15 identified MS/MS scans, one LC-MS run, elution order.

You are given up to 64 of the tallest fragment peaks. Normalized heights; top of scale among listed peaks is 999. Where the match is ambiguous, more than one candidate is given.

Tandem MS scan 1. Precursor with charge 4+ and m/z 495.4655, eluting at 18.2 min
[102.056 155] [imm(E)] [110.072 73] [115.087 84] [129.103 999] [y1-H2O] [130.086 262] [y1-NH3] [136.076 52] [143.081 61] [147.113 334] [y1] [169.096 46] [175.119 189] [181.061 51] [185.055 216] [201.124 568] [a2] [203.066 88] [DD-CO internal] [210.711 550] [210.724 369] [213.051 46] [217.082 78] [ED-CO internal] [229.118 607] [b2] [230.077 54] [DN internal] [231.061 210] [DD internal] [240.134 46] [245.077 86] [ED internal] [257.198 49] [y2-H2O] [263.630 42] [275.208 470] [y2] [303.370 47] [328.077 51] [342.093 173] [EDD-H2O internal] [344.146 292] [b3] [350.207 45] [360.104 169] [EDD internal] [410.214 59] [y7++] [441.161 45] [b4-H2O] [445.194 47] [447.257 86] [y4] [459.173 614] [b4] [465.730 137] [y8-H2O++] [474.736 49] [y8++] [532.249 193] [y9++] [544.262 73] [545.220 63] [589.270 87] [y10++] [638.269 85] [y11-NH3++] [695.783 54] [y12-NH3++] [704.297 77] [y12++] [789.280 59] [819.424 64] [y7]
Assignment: VEDDLDDNDEDEKGDKK
ID confidence: very high
Theoretical neutral mass: 1977.8287 Da | Error: +2.1 ppm | Measured neutral mass: 1977.833 Da

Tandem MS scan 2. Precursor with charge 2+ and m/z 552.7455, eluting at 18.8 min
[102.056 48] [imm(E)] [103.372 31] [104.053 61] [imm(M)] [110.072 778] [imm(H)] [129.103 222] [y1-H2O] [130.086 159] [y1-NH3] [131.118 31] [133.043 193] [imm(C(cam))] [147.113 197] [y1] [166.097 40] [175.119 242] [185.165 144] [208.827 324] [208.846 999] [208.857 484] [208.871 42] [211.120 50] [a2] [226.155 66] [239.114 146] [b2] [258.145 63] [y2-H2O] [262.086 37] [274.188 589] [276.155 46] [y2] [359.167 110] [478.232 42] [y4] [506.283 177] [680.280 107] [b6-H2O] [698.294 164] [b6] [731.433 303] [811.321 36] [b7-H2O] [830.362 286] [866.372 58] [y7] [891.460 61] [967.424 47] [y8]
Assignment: HTC(cam)VEAMEK
ID confidence: very high
Theoretical neutral mass: 1103.4740 Da | Error: +2.2 ppm | Measured neutral mass: 1103.476 Da

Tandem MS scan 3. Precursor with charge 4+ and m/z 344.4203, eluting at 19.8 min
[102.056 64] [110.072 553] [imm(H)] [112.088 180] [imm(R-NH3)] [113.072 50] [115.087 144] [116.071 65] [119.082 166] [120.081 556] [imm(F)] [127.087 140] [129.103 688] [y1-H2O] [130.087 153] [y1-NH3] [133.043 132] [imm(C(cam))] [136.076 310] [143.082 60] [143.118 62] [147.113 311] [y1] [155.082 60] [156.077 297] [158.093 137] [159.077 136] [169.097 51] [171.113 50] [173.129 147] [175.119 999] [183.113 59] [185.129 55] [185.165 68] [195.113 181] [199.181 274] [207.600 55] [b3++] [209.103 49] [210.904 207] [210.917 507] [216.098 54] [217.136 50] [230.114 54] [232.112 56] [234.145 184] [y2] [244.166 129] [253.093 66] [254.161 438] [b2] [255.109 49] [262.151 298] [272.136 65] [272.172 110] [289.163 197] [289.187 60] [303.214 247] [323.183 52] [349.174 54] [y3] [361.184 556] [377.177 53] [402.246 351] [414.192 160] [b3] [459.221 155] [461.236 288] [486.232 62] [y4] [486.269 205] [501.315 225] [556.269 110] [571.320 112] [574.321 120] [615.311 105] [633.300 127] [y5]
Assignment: RPC(cam)VTQFHDSK
ID confidence: very high
Theoretical neutral mass: 1373.6510 Da | Error: +0.8 ppm | Measured neutral mass: 1373.652 Da

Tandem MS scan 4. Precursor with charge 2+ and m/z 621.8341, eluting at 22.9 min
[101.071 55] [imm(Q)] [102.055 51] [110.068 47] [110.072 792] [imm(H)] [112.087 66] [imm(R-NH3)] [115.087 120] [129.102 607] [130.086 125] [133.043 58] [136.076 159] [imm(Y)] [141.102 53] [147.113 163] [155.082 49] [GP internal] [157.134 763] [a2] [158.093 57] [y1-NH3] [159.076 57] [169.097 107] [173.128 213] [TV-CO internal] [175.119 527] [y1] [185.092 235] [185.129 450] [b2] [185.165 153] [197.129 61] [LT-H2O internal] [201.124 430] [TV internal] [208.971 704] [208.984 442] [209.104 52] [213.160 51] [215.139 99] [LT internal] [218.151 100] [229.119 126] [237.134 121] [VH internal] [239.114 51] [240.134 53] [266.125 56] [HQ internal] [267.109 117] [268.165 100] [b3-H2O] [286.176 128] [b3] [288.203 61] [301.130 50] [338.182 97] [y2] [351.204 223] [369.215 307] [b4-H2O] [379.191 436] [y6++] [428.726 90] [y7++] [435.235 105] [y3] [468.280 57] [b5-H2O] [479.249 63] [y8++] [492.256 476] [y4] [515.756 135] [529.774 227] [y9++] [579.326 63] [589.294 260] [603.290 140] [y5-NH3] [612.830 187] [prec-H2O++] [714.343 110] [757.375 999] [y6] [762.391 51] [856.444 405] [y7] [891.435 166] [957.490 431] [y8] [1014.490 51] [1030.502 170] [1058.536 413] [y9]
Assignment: ALTTVHQGPYR
ID confidence: very high
Theoretical neutral mass: 1241.6517 Da | Error: +1.6 ppm | Measured neutral mass: 1241.654 Da

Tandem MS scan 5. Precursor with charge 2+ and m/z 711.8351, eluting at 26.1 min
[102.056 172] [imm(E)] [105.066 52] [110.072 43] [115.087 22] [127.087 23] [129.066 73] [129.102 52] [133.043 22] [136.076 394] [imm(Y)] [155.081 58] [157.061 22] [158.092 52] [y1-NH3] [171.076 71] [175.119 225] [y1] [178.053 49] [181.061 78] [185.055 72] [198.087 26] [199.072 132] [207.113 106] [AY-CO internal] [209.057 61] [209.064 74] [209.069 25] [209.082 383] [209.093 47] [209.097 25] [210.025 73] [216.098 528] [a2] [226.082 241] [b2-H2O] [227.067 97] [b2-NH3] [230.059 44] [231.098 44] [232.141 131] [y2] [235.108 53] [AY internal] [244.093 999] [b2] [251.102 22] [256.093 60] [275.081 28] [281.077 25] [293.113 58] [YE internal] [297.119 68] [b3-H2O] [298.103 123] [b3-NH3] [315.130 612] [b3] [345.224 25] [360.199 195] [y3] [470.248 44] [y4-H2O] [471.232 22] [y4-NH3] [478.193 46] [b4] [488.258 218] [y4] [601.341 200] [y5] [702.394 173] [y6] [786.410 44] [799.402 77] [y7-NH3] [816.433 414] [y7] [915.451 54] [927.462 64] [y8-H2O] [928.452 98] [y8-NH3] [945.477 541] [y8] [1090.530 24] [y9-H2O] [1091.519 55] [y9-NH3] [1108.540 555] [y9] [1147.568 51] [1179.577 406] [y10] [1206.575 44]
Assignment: NEAYENTLQQGR
ID confidence: very high
Theoretical neutral mass: 1421.6535 Da | Error: +1.5 ppm | Measured neutral mass: 1421.656 Da

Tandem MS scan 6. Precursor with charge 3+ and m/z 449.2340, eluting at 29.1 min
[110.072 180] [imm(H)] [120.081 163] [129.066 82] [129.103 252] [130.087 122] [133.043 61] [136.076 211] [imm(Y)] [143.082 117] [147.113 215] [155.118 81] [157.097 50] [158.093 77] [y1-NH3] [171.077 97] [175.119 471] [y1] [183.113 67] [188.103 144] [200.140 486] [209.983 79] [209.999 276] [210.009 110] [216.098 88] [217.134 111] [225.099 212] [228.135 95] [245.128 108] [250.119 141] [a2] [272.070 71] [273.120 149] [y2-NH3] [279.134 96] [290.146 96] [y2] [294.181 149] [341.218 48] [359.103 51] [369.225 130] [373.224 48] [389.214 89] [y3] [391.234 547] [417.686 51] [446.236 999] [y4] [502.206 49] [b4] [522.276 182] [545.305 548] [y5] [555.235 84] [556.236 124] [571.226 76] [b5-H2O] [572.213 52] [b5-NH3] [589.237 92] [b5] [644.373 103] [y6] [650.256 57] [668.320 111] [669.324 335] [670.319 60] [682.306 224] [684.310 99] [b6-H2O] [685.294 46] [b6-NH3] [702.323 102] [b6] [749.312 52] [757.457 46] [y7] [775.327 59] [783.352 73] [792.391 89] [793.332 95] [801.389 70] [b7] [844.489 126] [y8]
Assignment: NYSHSLVVGVDR
ID confidence: very high
Theoretical neutral mass: 1344.6786 Da | Error: +1.2 ppm | Measured neutral mass: 1344.680 Da
Apparently also in the isolation window: NTC(cam)MPFK/2 at m/z 449.20, with y1 147.11, b2 216.10, y2 294.18, y3 391.23, y4 522.28, y5 682.31, y6 783.35

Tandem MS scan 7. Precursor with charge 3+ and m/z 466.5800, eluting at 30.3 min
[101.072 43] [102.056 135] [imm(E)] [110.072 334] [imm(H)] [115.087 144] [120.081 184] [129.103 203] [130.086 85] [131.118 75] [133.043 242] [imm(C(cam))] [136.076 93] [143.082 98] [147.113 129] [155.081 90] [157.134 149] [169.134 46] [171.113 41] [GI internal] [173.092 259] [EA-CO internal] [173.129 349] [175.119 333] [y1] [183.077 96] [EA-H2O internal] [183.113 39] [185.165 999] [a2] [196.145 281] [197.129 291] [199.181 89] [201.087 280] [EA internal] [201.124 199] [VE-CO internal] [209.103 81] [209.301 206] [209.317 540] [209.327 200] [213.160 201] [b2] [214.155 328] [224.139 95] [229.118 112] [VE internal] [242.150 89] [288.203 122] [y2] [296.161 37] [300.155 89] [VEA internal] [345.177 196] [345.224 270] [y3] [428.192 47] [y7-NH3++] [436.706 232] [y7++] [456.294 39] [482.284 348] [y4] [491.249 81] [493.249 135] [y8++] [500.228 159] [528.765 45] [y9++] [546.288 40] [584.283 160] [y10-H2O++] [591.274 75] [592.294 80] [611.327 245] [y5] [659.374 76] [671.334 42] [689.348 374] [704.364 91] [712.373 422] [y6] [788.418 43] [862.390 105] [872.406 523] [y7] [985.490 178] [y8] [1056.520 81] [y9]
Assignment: LVEALC(cam)TEHGIR
ID confidence: very high
Theoretical neutral mass: 1396.7133 Da | Error: +3.5 ppm | Organism: Macrostomum lignano | Measured neutral mass: 1396.718 Da

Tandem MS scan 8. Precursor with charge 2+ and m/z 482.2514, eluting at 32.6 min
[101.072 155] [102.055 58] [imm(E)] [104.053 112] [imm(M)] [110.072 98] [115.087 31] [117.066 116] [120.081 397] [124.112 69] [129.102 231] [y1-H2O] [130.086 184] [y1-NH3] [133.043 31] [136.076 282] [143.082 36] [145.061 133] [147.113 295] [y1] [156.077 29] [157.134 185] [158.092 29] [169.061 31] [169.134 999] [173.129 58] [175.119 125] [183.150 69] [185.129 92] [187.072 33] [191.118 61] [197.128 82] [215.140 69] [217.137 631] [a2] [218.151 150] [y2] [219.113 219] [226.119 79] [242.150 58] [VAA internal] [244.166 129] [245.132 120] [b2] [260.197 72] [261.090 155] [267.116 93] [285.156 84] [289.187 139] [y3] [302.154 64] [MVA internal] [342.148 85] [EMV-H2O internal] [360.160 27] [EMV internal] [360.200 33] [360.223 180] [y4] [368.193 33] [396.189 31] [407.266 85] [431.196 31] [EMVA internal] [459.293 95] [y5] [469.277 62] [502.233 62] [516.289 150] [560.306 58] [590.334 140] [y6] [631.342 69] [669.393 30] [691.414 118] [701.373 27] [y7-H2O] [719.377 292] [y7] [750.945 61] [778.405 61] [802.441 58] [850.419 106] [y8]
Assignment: LMEMVAAAK
ID confidence: high
Theoretical neutral mass: 962.4929 Da | Error: -4.8 ppm | Measured neutral mass: 962.488 Da

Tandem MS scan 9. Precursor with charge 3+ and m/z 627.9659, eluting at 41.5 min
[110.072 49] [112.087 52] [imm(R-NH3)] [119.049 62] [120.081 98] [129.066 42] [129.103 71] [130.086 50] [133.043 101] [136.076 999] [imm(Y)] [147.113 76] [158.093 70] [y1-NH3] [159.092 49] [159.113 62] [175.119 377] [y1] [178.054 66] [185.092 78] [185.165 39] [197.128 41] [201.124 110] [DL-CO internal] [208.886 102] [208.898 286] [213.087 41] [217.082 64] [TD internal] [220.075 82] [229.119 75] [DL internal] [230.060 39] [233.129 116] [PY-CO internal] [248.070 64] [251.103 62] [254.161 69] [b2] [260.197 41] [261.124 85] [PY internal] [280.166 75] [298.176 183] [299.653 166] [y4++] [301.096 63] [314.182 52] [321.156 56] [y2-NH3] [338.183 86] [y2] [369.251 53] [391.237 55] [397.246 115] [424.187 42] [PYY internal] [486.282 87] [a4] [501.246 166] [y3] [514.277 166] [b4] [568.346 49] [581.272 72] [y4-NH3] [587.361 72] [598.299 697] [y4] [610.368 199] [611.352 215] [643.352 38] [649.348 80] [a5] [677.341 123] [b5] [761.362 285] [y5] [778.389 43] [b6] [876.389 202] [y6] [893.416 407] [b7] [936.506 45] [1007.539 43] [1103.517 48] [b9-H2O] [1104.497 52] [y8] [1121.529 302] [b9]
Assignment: RPPYYTDLDYPYYR
ID confidence: very high
Theoretical neutral mass: 1880.8733 Da | Error: +1.3 ppm | Measured neutral mass: 1880.876 Da

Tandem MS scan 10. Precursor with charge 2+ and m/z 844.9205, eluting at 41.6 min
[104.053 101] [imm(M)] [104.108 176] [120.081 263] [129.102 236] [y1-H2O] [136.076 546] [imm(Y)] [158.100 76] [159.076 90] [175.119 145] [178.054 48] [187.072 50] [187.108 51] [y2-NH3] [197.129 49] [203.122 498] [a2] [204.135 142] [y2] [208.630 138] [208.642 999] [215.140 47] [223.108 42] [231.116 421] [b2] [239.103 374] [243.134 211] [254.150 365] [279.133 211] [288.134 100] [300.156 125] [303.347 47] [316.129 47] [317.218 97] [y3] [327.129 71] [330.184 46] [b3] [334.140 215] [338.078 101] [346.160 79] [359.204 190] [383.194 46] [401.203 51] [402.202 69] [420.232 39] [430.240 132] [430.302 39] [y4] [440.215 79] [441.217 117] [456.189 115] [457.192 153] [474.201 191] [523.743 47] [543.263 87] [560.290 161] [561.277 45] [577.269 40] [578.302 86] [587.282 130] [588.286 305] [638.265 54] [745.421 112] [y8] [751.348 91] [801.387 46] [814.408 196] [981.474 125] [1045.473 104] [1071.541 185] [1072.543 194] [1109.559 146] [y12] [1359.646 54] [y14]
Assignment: MVVSYGSGYGGNSLLGK
ID confidence: high
Theoretical neutral mass: 1687.8240 Da | Error: +1.5 ppm | Measured neutral mass: 1687.826 Da

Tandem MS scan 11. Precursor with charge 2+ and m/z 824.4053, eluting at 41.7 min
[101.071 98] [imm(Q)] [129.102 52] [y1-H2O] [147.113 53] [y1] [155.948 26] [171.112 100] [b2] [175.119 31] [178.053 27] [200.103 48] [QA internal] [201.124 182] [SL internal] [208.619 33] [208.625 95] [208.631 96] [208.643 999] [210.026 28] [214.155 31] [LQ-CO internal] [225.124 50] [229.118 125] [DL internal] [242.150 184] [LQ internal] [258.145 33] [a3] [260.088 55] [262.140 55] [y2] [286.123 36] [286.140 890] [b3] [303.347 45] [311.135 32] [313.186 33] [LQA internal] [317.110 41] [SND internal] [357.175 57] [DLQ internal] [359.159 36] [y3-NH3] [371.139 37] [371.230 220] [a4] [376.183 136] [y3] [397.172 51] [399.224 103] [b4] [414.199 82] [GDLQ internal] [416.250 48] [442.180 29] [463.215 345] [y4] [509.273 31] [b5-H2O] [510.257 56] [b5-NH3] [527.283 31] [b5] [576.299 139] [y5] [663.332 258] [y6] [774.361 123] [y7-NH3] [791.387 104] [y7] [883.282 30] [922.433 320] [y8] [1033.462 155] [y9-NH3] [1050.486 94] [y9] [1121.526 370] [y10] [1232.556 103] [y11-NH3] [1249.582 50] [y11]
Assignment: LGDLQAQMQSLSNDK
ID confidence: very high
Theoretical neutral mass: 1646.7934 Da | Error: +1.6 ppm | Measured neutral mass: 1646.796 Da

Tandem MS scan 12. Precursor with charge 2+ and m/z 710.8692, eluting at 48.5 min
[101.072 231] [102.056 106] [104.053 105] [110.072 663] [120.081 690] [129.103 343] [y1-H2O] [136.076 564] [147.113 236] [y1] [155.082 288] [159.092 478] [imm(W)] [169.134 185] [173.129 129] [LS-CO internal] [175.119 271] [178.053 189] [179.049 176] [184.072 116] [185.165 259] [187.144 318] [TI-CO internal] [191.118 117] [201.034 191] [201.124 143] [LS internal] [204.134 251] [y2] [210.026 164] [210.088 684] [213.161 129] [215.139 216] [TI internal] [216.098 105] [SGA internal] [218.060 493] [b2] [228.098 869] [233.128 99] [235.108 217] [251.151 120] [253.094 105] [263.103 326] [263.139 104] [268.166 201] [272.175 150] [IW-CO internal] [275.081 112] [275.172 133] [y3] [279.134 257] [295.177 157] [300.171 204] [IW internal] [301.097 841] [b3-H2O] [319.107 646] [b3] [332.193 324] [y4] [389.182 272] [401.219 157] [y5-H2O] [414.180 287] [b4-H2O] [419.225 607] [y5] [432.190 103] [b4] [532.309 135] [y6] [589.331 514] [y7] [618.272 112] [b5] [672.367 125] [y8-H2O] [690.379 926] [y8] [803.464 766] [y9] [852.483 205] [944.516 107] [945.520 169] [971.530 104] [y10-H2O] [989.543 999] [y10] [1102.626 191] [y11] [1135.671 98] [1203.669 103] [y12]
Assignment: GC(cam)TIWLTGLSGAGK
ID confidence: very high
Theoretical neutral mass: 1419.7180 Da | Error: +4.1 ppm | Measured neutral mass: 1419.724 Da

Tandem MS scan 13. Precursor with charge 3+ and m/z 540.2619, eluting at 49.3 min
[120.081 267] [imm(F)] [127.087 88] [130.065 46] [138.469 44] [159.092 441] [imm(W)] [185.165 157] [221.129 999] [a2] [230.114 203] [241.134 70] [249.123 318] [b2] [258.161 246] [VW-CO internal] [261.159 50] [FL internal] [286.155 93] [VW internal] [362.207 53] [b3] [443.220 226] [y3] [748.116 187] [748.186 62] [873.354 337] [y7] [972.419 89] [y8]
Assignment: TFLVWVGEEDHMR
ID confidence: high
Theoretical neutral mass: 1617.7610 Da | Error: +1.8 ppm | Measured neutral mass: 1617.764 Da

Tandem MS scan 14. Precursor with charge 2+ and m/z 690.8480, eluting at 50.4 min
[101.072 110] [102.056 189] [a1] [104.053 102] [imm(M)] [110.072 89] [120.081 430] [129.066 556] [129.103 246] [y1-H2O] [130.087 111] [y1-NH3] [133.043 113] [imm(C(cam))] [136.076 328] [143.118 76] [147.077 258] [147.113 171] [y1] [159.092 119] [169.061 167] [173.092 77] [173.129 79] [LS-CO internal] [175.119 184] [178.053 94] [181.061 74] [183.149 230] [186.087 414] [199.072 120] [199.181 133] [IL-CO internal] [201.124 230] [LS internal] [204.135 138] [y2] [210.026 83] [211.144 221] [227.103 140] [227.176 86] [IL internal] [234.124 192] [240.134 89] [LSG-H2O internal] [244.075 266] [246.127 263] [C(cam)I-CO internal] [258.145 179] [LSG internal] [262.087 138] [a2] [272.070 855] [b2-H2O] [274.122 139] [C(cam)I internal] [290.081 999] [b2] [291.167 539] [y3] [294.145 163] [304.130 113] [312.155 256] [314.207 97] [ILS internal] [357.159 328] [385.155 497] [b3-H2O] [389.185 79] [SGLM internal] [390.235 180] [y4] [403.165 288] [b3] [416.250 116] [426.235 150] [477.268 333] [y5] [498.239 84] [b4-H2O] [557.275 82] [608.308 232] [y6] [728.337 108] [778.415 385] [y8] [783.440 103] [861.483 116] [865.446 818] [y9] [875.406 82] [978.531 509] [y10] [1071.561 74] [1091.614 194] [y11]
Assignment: EC(cam)ILSGLMSVSGK
ID confidence: very high
Theoretical neutral mass: 1379.6789 Da | Error: +1.9 ppm | Measured neutral mass: 1379.681 Da

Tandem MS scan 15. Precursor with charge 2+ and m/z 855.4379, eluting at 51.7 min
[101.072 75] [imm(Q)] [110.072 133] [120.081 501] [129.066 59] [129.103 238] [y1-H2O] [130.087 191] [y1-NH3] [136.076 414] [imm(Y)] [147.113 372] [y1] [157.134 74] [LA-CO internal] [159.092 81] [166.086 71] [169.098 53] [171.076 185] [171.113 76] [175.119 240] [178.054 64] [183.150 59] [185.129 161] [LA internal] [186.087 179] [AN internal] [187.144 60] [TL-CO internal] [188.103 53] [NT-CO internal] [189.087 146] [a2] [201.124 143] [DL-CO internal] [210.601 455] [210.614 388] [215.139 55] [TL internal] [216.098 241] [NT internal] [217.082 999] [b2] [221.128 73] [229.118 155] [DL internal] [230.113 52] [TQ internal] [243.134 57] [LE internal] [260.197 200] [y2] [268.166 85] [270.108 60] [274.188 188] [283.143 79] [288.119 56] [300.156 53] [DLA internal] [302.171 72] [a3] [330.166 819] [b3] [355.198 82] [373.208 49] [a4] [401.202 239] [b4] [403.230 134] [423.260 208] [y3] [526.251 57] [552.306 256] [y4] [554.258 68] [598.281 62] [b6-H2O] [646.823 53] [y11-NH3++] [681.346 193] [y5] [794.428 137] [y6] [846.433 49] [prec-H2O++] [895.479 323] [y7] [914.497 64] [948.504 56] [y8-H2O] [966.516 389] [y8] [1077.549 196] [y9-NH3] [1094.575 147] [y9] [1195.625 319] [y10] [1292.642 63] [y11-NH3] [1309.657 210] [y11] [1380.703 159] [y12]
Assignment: TDLANTQATLEEYLK
ID confidence: very high
Theoretical neutral mass: 1708.8519 Da | Error: +5.4 ppm | Measured neutral mass: 1708.861 Da

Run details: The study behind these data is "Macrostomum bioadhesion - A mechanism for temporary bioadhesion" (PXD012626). Species sampled: Macrostomum lignano. Experimental condition: strain: DV1; material: tail tissue; extract: deglycosylated. Proteins were subjected to digestion with trypsin. Mass spectrometer Q Exactive, fragmentation HCD.